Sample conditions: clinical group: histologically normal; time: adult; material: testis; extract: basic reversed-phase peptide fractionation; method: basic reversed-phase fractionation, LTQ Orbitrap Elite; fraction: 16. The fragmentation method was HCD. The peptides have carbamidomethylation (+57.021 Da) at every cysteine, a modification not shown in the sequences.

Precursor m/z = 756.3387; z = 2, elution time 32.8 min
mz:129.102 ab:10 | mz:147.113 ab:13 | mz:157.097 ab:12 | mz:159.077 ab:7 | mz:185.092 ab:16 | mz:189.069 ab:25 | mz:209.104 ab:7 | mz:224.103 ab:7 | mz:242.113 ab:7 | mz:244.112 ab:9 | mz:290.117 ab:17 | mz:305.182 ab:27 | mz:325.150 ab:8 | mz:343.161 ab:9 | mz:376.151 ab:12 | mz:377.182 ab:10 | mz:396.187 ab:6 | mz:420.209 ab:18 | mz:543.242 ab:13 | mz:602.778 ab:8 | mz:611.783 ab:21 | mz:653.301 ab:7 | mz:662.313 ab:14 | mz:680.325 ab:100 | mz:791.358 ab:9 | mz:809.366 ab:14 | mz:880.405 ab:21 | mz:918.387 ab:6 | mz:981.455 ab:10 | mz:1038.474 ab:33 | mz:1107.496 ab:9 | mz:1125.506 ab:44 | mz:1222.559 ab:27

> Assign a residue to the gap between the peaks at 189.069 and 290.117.
Taking the difference yields 101.048, in agreement with threonine (T), residue mass 101.048.

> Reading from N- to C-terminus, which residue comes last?
K = lysine.

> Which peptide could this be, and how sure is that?
1. MGTPSGTAEPYDGTK, 0.99

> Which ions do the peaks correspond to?
129.102 → y1-H2O
147.113 → y1
157.097 → PS-CO internal
159.077 → GT internal
185.092 → PS internal
189.069 → b2
224.103 → PSG-H2O internal
242.113 → PSG internal
290.117 → b3
305.182 → y3
343.161 → GTPS internal
376.151 → PYD internal
396.187 → y7-H2O(2+)
420.209 → y4
543.242 → PSGTAE internal
602.778 → y12-H2O(2+)
611.783 → y12(2+)
653.301 → y13-H2O(2+)
662.313 → y13(2+)
680.325 → y6
791.358 → y7-H2O
809.366 → y7
880.405 → y8
981.455 → y9
1038.474 → y10
1107.496 → y11-H2O
1125.506 → y11
1222.559 → y12